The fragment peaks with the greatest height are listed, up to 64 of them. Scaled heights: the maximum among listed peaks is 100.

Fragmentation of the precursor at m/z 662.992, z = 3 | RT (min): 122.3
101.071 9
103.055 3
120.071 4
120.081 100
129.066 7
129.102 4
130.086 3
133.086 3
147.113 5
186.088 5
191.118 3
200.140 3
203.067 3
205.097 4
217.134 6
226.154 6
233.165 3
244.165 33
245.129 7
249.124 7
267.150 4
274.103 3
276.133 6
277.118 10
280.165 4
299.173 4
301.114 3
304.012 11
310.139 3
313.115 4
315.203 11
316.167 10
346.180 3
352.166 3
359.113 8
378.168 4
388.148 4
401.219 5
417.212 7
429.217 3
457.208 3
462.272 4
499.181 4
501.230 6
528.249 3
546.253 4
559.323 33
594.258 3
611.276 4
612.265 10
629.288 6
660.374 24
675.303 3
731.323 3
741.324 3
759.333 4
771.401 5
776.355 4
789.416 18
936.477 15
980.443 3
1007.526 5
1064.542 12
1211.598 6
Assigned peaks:
- 101.071: a2
- 120.081: Imm-F
- 129.066: b2
- 129.102: y1-H2O
- 130.086: y1-NH3
- 147.113: y1
- 186.088: int AN
- 203.067: int SD
- 205.097: int FG
- 217.134: int PF-CO
- 226.154: y2-H2O
- 244.165: y2
- 245.129: int PF
- 249.124: int FE-CO
- 274.103: int ASD
- 276.133: int FGA
- 277.118: int FE
- 280.165: y5++
- 299.173: int ANL
- 301.114: int DAN
- 313.115: b4-H2O
- 315.203: y3
- 316.167: int PFA
- 352.166: int FFG
- 378.168: int FET
- 388.148: int SDAN
- 417.212: int TPFA
- 462.272: y4
- 499.181: b6-NH3
- 559.323: y5
- 611.276: b7-H2O
- 612.265: b7-NH3
- 629.288: b7
- 660.374: y6
- 759.333: b8-NH3
- 771.401: y7-H2O
- 776.355: b8
- 789.416: y7
- 936.477: y8
- 980.443: b10
- 1007.526: y9
- 1064.542: y10
- 1211.598: y11
Rank 1: GASDANLFFGAFETPFAPK, probability 99%
Modified residues: none | Bonds covered: 13 of 18 | Precursor neutral mass: 1985.954 Da | Residues the ladder does not order: G1-A2, S3-L7

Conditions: The sample analysed here came from Helicobacter cinaedi CCUG 18818 = ATCC BAA-847. Sample details: strain: ATCC BAA-847. Proteolytic enzyme: trypsin. Recorded on Q Exactive HF.